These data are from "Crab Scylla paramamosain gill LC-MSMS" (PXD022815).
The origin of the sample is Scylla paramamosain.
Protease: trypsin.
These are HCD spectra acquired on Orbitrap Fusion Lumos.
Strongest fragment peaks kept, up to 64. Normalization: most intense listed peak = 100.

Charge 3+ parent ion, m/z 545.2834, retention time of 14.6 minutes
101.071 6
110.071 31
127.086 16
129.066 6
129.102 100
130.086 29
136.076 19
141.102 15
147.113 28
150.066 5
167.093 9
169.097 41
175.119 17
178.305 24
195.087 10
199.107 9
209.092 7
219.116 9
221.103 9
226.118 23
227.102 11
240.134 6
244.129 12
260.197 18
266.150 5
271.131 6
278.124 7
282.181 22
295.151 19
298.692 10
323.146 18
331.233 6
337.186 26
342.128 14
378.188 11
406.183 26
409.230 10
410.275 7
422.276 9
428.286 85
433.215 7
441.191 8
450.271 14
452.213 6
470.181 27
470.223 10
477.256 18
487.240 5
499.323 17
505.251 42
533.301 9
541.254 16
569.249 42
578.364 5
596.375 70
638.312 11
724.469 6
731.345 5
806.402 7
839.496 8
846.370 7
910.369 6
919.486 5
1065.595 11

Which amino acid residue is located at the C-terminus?
K (lysine).

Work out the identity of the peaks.
y1 +K 147.11, y2 +L 260.20, y3 +A 331.23, y4 +P 428.29, y5 +A 499.32, y6 +P 596.38, y6++ 298.69, y7 +K 724.47, y8 +D 839.50, y10 +PE 1065.60, y10++ 533.30, b2 +GA 129.07, b4 +GH 323.15, b5 +M(ox) 470.18, b6 +V 569.25, b9 +PED 910.37, y1-H2O 129.10, y1-NH3 130.09, y4-H2O 410.28, b5-CH4SO 406.18, b6-CH4SO 505.25, b8-CH4SO 731.35, b9-CH4SO 846.37, a2 101.07, a4 295.15, a6 541.25, APA internal 240.13, PAP internal 266.15, PAL internal 282.18, PAPA internal 337.19, PED internal 342.13, GHM(ox)V internal 441.19, PAPAL internal 450.27, PEDK internal 470.22, PEDKPA internal 638.31, imm H 110.07

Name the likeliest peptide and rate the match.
{"GAGHM(ox)VPEDKPAPALK": 0.99}

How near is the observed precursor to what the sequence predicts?
Theoretical m/z = 545.2837, thus error = -0.6 ppm.

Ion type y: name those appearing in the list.
y1, y2, y3, y4, y5, y6, y7, y8 and y10.

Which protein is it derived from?
Carboxypeptidase (O3P69_016887, A0AAW0T013), residues 430 to 445; number of other genes with the same peptide: 2.

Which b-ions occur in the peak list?
b2, b4, b5, b6 and b9.